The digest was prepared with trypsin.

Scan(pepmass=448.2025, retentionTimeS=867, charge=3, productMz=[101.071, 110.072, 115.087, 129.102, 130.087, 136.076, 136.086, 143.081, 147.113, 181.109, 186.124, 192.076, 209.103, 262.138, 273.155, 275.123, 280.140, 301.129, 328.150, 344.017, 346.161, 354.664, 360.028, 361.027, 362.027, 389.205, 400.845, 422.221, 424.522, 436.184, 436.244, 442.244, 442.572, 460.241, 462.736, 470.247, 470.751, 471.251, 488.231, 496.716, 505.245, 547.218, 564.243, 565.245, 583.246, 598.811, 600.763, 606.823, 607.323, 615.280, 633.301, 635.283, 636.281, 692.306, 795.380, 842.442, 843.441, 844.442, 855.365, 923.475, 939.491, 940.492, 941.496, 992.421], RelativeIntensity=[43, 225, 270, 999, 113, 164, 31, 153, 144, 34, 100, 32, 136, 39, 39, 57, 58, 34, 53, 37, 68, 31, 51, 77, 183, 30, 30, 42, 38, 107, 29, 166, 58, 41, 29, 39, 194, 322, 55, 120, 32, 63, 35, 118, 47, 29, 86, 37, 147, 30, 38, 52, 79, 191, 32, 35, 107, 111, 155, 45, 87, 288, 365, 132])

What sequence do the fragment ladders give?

Precursor m/z 448.2025, charge 3+, neutral mass 1341.586 Da.

y series, C-terminal residue first, counted from water plus a proton (19.018):
y1 147.113: +128.095 = K
y2 262.138: +115.025 = D
y ion 436.184: +174.046 = a mass that would fit S + S
y ion 564.243: +128.059 = Q
y ion 635.283: +71.040 = A
y ion 692.306: +57.023 = G
y ion 855.365: +163.059 = Y
y ion 992.421: +137.056 = H
From the last y ion up to MH+: 350.17 = an open gap

b-ion ladder, read starting at the N-terminus, from a single proton (1.007):
b2 143.081: +142.074 = a mass that would fit A + A
b ion 488.231: +345.150 = an open gap

From b 143.081, y 992.421 and the neutral mass: 208.10 = a gap consistent with A + H

These steps get as far as <gap 142.074><gap 208.10>HYGAQ<gap 174.046>DK, leaving the gaps open.

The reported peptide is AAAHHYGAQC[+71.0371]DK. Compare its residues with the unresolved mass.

Gap 142.074 -> AA (142.074)
Gap 208.10 -> AH (208.096)
Gap 174.046 -> C[+71.0371] (174.046)
The whole peptide comes to 1341.588 Da, against 1341.586 measured.

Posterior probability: 0.90
Peaks accounted for: immonium Q (101.071), immonium H (110.072), a2 (115.087), y1-H2O (129.102), y1-NH3 (130.087), immonium Y (136.076), b2 (143.081), y1 (147.113), a3 (186.124), y2 (262.138), internal-AAH (280.140), internal-AHH (346.161), b7 2+ (354.664), y10 3+ (400.845), y11 3+ (424.522), y3 (436.184), a5 (460.241), b5 (488.231), y8 2+ (496.716), y4-NH3 (547.218), y4 (564.243), y9 2+ (565.245), y10 2+ (600.763), y5 (635.283), y11 2+ (636.281), y6 (692.306), y7 (855.365), y8 (992.421)